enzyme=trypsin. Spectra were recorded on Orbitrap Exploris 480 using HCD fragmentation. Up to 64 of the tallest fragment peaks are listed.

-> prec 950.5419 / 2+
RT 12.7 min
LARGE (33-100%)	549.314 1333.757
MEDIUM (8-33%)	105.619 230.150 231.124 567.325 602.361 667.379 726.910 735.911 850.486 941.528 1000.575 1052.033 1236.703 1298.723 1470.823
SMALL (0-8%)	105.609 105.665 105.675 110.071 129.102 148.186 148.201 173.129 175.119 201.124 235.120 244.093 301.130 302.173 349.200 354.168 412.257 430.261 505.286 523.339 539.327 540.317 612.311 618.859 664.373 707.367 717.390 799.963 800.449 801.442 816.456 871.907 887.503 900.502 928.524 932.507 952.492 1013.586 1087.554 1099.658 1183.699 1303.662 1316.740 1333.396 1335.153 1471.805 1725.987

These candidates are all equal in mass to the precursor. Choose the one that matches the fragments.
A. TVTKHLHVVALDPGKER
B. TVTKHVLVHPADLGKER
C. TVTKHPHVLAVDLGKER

Candidate C: TVTKHPHVLAVDLGKER. Matched b and y ions stand at 12 for A, 16 for B and 26 for C.

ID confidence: very high
Fragment assignments: imm(H) 110.07, a2 173.13, y1 175.12, b2 201.12, int TK 230.15, int HP 235.12, b3 302.17, b4-H2O 412.26, b4 430.26, a5 539.33, b5-H2O 549.31, b5 567.33, y5 602.36, y11 2+ 618.86, b6 664.37, y12 2+ 667.38, y6 717.39, y13-H2O 2+ 726.91, y13 2+ 735.91, y14 2+ 799.96, b7 801.44, y7 816.46, y15 2+ 850.49, y8 887.50, b8 900.50, prec-H2O 2+ 941.53, y9 1000.58, b9 1013.59, y10 1099.66, b11 1183.70, y11 1236.70, b12 1298.72, y12-NH3 1316.74, y12 1333.76, y13 1470.82, b16 1725.99